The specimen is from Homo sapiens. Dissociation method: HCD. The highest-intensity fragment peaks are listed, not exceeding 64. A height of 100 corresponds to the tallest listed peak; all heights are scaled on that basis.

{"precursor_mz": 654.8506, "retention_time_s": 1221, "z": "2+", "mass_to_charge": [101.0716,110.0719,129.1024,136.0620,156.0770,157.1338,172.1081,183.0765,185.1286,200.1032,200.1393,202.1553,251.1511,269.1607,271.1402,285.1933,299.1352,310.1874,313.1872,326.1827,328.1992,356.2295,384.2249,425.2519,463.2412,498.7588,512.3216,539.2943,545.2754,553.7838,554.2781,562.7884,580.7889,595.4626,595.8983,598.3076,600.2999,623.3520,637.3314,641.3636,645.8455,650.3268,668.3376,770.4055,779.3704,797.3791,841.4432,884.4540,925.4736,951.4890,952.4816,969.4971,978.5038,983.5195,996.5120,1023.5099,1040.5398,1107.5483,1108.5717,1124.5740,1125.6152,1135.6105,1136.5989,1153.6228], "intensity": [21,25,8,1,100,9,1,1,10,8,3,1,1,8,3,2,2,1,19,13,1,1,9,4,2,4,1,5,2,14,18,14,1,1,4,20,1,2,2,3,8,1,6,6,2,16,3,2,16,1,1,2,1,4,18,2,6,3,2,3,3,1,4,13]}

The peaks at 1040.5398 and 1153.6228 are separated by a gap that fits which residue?
gap=113.0830; residue=leucine or isoleucine (L/I); residue mass=113.0841

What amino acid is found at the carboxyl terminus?
Histidine, written H.

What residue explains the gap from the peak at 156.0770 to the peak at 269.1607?
The difference is 113.0837, which corresponds to leucine or isoleucine (L/I), residue mass 113.0841.

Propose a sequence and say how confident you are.
LAQAKEENVGLH
P(correct): 99%

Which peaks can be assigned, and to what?
156.0770	y1
269.1607	y2
326.1827	y3
425.2519	y4
539.2943	y5
668.3376	y6
797.3791	y7
925.4736	y8
463.2412	y8^2+
996.5120	y9
498.7588	y9^2+
1124.5740	y10
562.7884	y10^2+
598.3076	y11^2+
185.1286	b2
313.1872	b3
384.2249	b4
512.3216	b5
641.3636	b6
770.4055	b7
884.4540	b8
983.5195	b9
1040.5398	b10
1153.6228	b11
251.1511	y2-H2O
650.3268	y6-H2O
779.3704	y7-H2O
978.5038	y9-H2O
1107.5483	y10-NH3
553.7838	y10-H2O^2+
554.2781	y10-NH3^2+
623.3520	b6-H2O
1023.5099	b10-NH3
1135.6105	b11-H2O
1136.5989	b11-NH3
157.1338	a2
285.1933	a3
356.2295	a4
645.8455	parent-H2O^2+
172.1081	int AQ-CO
200.1032	int AQ
200.1393	int AK
271.1402	int AQA
328.1992	int QAK
101.0716	Imm-Q
110.0719	Imm-H